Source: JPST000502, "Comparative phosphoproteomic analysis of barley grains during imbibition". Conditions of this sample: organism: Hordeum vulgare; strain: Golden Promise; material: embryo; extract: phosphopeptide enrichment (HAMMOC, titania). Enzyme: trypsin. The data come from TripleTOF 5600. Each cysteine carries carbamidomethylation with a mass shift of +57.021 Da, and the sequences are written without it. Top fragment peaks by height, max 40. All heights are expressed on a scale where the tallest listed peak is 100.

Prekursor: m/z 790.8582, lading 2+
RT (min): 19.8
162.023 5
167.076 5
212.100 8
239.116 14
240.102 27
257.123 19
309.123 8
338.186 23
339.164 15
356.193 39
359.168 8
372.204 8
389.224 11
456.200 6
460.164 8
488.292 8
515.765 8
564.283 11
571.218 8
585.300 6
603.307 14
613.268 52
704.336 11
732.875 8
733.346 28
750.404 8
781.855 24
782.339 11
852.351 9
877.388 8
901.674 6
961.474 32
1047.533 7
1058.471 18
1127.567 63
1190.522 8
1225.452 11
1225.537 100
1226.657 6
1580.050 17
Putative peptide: QQVPS[Phospho]PNFDVQNK (prob. 90%)
Theoretical neutral mass: 1579.7032 Da; Precursor error: -0.8 ppm; Share of listed intensity explained: 71%; Bond coverage: 5 of 12; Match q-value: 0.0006
Annotation: b(2)-H2O+ = 239.116 | b(2)-NH3+ = 240.102 | b(2)+ = 257.123 | b(3)-H2O+ = 338.186 | b(3)-NH3+ = 339.164 | b(3)+ = 356.193 | y(4)+ = 488.292 | y(10)-H3PO4++ = 564.283 | y(5)-H2O+ = 585.300 | y(5)+ = 603.307 | y(10)++ = 613.268 | y(6)-NH3+ = 733.346 | p-H2O++ = 781.855 | p-NH3++ = 782.339 | y(8)+ = 961.474 | y(10)-H3PO4+ = 1127.567 | y(10)+ = 1225.537